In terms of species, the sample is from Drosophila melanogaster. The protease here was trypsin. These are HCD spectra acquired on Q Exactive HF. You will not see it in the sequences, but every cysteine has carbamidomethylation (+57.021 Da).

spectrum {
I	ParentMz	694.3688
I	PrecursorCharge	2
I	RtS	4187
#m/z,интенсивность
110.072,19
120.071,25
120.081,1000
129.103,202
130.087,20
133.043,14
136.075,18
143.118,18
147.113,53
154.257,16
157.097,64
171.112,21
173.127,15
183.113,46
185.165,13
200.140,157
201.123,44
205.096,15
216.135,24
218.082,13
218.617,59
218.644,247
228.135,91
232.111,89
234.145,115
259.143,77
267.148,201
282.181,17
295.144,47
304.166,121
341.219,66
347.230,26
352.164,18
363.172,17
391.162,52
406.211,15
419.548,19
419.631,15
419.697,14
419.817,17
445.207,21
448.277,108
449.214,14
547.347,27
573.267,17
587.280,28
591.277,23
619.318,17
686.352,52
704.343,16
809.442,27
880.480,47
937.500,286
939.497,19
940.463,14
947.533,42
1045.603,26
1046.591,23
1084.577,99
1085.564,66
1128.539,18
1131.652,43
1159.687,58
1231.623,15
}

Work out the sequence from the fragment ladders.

The precursor's neutral mass is 1386.723 Da, given m/z 694.3688 and charge 2+.

y ladder as read from the C-terminus, with water plus a proton (19.018) as the base:
y1 147.113: +128.095 = K
y2 234.145: +87.032 = S
y3 347.230: +113.085 = L/I
y4 448.277: +101.047 = T
y5 547.347: +99.070 = V
y7 809.442: +262.095 = a gap consistent with D + F, or M + M
y8 880.480: +71.038 = A
y9 937.500: +57.020 = G
y10 1084.577: +147.077 = F
MH+ exceeds the last y ion by 303.15, corresponding to a gap consistent with F + R, or M(+15.99) + R

b ions, from the N-terminus, starting at a proton (1.007):
b 157.097: +156.090 = a gap consistent with R, or G + V
b 304.166: +147.069 = F
b 940.463: +636.297 = residues not identified by this step

The steps fix (156.090 Da)FFGA(262.095 Da)VTLSK, where a mass stands for residues that they leave open. Mass does not tell L from I, so L stands for either.

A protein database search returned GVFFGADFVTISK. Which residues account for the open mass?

GV accounts for the 156.090 gap (calc. 156.090).
DF accounts for the 262.095 gap (calc. 262.095).
The peptide's calculated mass is 1386.718 Da.

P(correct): 0.99
Peaks accounted for: 120.081 F immonium, 937.500 y9, 129.103 a2, 267.148 internal-FF-CO, 304.166 b3, 234.145 y2, 448.277 y4, 1084.577 y10, 157.097 b2, 147.113 y1, 391.162 internal-FGAD, 295.144 internal-FF, 880.480 y8, 183.113 internal-VT-H2O, 201.123 internal-VT, 809.442 y7, 547.347 y5, 347.230 y3, 216.135 y2-H2O, 130.087 y1-NH3, 352.164 internal-FFG, 1231.623 y11, 205.096 internal-FG, 173.127 internal-VT-CO, 940.463 b9